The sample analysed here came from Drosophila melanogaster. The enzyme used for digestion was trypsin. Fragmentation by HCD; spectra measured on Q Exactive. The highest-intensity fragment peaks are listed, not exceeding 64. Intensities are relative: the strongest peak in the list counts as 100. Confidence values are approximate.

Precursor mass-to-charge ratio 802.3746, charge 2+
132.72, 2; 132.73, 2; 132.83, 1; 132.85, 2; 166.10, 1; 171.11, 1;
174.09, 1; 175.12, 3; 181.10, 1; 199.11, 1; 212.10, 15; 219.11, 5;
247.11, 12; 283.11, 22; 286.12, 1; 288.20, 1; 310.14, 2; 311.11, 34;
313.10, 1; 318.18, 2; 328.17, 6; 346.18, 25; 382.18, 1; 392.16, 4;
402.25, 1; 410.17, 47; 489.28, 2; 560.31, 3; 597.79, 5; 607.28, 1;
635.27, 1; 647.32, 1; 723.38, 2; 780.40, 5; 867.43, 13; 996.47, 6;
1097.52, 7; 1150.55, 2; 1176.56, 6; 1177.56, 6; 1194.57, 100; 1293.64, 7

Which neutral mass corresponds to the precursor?
Subtract 1.00728 from the m/z and multiply the result by 2: 1602.735 Da.

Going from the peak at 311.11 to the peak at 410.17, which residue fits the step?
The difference is 99.06, which corresponds to valine (V), residue mass 99.07.

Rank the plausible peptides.
M[Oxidation]YVPTESGYASNLR
Probability correct: 0.99

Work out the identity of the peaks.
y11+ 1194.57; b3+ 410.17; b2+ 311.11; b3-CH4SO+ 346.18; a2+ 283.11; y8+ 867.43; b2-CH4SO+ 247.11; y10+ 1097.52; y12+ 1293.64; y11-NH3+ 1177.56; y9+ 996.47; y11-H2O+ 1176.56; y7+ 780.40; y11++ 597.79; b3-H2O+ 392.16; y1+ 175.12; y5+ 560.31; y4+ 489.28; y6+ 723.38; internal PT 199.11; internal PT-CO 171.11; y2+ 288.20; internal PTESGY 635.27; a3+ 382.18; y3+ 402.25; y12++ 647.32; internal PT-H2O 181.10